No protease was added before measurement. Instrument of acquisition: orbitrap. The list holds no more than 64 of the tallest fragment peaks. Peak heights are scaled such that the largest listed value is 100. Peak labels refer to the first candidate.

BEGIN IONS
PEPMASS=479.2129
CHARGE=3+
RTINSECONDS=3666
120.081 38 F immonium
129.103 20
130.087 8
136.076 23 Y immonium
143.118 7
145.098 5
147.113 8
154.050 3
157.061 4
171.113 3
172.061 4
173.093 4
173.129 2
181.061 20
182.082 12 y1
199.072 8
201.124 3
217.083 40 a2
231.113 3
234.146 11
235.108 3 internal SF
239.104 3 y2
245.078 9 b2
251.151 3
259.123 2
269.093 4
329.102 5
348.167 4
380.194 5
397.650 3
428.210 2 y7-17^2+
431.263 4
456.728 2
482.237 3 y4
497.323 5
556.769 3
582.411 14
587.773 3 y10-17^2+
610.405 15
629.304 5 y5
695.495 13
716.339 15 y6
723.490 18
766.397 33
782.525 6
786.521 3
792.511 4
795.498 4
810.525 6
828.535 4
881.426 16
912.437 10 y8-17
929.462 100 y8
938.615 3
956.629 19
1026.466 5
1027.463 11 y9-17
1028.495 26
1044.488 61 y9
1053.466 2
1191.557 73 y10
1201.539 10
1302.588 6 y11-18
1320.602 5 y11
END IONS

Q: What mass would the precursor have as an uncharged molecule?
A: It comes to 1434.617 Da, via (m/z − 1.00728) × 3.

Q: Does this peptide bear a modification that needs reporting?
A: No.

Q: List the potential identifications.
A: DEFDGRSFRSGY
Posterior probability: 0.99

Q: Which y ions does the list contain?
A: y1, y2, y4, y5, y6, y8, y9, y10 and y11.